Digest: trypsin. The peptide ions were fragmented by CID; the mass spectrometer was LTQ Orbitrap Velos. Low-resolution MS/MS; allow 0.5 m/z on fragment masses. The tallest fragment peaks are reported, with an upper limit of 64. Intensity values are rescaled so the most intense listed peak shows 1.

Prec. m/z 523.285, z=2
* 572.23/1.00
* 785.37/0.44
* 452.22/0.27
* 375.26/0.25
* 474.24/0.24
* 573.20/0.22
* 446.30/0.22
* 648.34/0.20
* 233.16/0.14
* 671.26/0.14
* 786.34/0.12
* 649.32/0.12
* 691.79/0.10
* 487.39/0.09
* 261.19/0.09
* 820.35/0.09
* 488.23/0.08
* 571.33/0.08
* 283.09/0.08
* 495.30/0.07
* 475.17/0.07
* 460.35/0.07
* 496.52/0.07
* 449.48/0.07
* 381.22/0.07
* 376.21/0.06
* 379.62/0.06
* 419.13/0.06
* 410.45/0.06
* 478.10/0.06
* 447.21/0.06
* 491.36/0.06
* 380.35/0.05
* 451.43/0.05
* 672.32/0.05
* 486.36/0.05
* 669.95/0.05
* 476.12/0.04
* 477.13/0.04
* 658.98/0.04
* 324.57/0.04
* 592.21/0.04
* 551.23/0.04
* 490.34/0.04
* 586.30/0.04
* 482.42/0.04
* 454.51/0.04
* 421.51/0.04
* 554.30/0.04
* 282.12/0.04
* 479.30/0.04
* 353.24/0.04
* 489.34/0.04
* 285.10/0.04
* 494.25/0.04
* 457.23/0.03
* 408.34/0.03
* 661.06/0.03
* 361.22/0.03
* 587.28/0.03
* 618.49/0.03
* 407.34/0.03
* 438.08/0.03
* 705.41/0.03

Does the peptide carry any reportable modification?
Yes. Present: oxidation on M6 and a heavy SILAC label on R8.

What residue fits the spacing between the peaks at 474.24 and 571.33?
For a gap of 97.09, the match is proline (P), with residue mass 97.05.

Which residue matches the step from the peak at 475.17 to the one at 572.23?
The spacing comes out at 97.06. That corresponds to proline (P), residue mass 97.05.

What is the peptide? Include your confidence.
FLNVPM[Oxidation]FR[Label:13C(6)], very strong

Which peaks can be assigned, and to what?
475.17 y3 +M[Oxidation]FR[Label:13C(6)], 572.23 y4 +P, 671.26 y5 +V, 785.37 y6 +N, 261.19 b2 +FL, 375.26 b3 +N, 474.24 b4 +V, 571.33 b5 +P, 233.16 a2, 376.21 b3 iso1, 573.20 y4 iso1, 672.32 y5 iso1, 786.34 y6 iso1